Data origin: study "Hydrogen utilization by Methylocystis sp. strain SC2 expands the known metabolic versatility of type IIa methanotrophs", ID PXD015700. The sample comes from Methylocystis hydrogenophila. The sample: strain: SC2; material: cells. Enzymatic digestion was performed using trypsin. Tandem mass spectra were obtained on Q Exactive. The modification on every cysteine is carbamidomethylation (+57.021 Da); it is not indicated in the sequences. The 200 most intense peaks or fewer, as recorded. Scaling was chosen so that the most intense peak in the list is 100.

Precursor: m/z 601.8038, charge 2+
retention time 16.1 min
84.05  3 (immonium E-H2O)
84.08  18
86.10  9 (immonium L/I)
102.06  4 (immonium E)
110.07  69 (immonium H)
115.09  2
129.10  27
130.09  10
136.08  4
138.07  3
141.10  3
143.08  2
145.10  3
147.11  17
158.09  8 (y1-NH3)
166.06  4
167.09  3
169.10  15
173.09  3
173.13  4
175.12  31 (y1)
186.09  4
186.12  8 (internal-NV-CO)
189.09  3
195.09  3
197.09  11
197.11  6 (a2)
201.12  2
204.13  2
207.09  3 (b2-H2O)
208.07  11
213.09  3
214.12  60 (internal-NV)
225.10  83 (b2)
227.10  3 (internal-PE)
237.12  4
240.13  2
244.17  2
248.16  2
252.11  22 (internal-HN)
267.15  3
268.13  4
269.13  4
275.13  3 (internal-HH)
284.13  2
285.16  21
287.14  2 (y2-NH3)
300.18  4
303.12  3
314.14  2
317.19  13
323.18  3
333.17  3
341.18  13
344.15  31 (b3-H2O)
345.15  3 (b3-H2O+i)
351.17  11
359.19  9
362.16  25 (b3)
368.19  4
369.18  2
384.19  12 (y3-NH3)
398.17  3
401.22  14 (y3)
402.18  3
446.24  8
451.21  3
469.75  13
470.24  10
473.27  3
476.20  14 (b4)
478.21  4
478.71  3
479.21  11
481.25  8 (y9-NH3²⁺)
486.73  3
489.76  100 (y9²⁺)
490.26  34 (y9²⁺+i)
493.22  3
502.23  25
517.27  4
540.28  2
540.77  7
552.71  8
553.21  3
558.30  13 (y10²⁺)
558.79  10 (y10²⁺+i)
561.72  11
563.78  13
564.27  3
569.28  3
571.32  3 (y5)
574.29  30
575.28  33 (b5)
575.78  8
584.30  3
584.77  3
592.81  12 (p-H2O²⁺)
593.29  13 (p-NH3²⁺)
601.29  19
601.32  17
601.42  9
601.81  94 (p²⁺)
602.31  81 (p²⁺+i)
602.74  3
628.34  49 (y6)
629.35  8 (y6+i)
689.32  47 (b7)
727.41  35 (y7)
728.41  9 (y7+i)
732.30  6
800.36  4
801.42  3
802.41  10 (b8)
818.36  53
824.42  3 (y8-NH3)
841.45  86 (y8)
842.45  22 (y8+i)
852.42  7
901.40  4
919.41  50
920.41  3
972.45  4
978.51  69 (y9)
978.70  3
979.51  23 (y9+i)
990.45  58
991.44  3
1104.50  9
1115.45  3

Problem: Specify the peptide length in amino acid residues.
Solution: A total of 11 residues.

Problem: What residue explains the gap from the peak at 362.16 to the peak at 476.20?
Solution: The observed gap, 114.04, agrees with the residue mass of asparagine (N), 114.04.

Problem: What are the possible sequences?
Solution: SHHNVGGLPER
Probability correct: 99%

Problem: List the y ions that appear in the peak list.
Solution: y1, y3, y5, y6, y7, y8, y9 and y10.

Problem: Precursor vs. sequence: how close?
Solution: With a calculated m/z of 601.8049, the error comes to -1.8 ppm.

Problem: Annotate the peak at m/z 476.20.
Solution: What appears at m/z 476.20 is b4, namely the first 4 residues (SHHN), charge 1+.